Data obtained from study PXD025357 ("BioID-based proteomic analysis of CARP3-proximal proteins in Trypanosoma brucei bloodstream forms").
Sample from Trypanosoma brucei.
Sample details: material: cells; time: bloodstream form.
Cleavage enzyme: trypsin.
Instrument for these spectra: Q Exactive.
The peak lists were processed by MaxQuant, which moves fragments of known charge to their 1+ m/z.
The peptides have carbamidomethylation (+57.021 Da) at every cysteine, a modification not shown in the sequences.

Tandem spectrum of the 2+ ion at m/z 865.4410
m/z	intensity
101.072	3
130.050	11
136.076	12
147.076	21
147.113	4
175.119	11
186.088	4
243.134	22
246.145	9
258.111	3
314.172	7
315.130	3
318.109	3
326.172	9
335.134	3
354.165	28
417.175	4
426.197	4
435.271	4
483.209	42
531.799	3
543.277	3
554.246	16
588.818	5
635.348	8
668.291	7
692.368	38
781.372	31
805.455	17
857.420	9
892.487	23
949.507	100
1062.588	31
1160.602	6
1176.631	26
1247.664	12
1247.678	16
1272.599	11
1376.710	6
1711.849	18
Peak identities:
  949.507 y10
  483.209 b4
  692.368 y7
  781.372 b7
  1062.588 y11
  354.165 b3
  1176.631 y12
  892.487 y9
  243.134 internal EL
  805.455 y8
  554.246 b5
  1247.664 y13
  175.119 y1
  326.172 a3
  635.348 y6
  668.291 b6
  314.172 internal LEA
  1376.710 y14
  588.818 y12^2+
  186.088 internal AN
  101.072 imm(Q)
  531.799 y11^2+
  315.130 internal EAN
Leading candidate: [Gln->pyro-Glu]-QELEANLGSLGSSGTKR
Estimated confidence: 0.99
Next best: none found
Modifications: cyclisation to pyroglutamate on the N-terminus
Elemental formula: C71H120N22O28
Calculated mass: 1728.8642 Da
Precursor error: +1.9 ppm
Intensity explained: 76%
Bond coverage: 10 of 16
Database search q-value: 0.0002
Protein's organism: Trypanosoma brucei
Observed mass: 1728.867 Da